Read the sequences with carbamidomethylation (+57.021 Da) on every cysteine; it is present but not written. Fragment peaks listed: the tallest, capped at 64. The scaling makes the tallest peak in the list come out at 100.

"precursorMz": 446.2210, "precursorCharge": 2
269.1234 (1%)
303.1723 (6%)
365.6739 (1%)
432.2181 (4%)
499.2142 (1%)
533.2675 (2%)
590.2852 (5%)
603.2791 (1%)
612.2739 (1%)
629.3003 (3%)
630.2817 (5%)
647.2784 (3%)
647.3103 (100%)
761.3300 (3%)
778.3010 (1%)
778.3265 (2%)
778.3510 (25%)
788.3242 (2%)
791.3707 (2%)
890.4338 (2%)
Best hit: LMGGTEQR - 99%
Calculated monoisotopic mass: 890.4280 Da
Bonds covered: 6 of 7
Protein's organism: Caulobacter vibrioides
Ions assigned: y(6) at 647.31 | y(7) at 778.35 | y(2) at 303.17 | y(5) at 590.29 | y(6)-NH3 at 630.28 | y(3) at 432.22 | y(6)-H2O at 629.30 | y(7)-NH3 at 761.33 | y(4) at 533.27

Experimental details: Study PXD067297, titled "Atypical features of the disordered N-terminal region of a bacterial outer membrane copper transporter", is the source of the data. Organism: Caulobacter vibrioides NA1000. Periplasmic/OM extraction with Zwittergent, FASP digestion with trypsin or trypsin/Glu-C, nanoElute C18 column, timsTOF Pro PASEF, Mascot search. For digestion, trypsin was used. MS instrument: timsTOF Pro.